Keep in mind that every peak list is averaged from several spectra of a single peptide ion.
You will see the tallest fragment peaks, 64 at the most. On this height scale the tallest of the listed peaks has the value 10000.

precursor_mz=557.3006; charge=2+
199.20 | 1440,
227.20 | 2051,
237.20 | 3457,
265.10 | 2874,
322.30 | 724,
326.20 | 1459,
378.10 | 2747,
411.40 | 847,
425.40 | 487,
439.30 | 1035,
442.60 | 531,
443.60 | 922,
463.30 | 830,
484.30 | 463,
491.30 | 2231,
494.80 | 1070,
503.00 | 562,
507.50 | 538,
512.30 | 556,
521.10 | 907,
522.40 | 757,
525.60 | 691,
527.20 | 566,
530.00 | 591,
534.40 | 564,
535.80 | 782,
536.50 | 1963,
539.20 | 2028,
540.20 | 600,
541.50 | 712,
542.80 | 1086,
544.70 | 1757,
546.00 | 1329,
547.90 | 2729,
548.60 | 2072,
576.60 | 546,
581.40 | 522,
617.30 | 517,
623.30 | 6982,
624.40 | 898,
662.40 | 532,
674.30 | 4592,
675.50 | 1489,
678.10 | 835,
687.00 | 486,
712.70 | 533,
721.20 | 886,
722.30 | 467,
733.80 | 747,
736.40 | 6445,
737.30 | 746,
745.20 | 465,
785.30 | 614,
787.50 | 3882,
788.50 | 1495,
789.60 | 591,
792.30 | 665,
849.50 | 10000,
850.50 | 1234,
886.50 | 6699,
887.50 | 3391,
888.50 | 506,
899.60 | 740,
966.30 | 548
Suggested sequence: TYLISDVFR
Estimated confidence: 99%
Elemental formula: C52H80N12O15
Theoretical neutral mass: 1112.5866 Da
From protein: eIF-2-alpha kinase GCN2 (gcn2, Q9HGN1)
Location: 1059-1067
Residues whose order the peaks leave open: T1-Y2, S5-V7, F8-R9
Peak annotations:
199.20 | 1440 <?>,
227.20 | 2051 <?>,
237.20 | 3457 <a2>,
265.10 | 2874 <b2>,
322.30 | 724 <y2>,
326.20 | 1459 <?>,
378.10 | 2747 <b3>,
411.40 | 847 <?>,
425.40 | 487 <y7++>,
439.30 | 1035 <?>,
442.60 | 531 <?>,
443.60 | 922 <?>,
463.30 | 830 <a4>,
484.30 | 463 <?>,
491.30 | 2231 <b4>,
494.80 | 1070 <?>,
503.00 | 562 <?>,
507.50 | 538 <?>,
512.30 | 556 <?>,
521.10 | 907 <?>,
522.40 | 757 <?>,
525.60 | 691 <?>,
527.20 | 566 <?>,
530.00 | 591 <?>,
534.40 | 564 <?>,
535.80 | 782 <?>,
536.50 | 1963 <?>,
539.20 | 2028 <?>,
540.20 | 600 <?>,
541.50 | 712 <?>,
542.80 | 1086 <?>,
544.70 | 1757 <?>,
546.00 | 1329 <?>,
547.90 | 2729 <?>,
548.60 | 2072 <precursor-H2O++>,
576.60 | 546 <?>,
581.40 | 522 <?>,
617.30 | 517 <?>,
623.30 | 6982 <y5>,
624.40 | 898 <y5 isotope>,
662.40 | 532 <?>,
674.30 | 4592 <?>,
675.50 | 1489 <?>,
678.10 | 835 <?>,
687.00 | 486 <?>,
712.70 | 533 <?>,
721.20 | 886 <?>,
722.30 | 467 <?>,
733.80 | 747 <?>,
736.40 | 6445 <y6>,
737.30 | 746 <y6 isotope>,
745.20 | 465 <?>,
785.30 | 614 <?>,
787.50 | 3882 <?>,
788.50 | 1495 <?>,
789.60 | 591 <?>,
792.30 | 665 <b7>,
849.50 | 10000 <y7>,
850.50 | 1234 <y7 isotope>,
886.50 | 6699 <?>,
887.50 | 3391 <?>,
888.50 | 506 <?>,
899.60 | 740 <?>,
966.30 | 548 <?>

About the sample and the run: Organism: Schizosaccharomyces pombe. Acquired with CID fragmentation. MS2 resolution: low (0.5 m/z tolerance).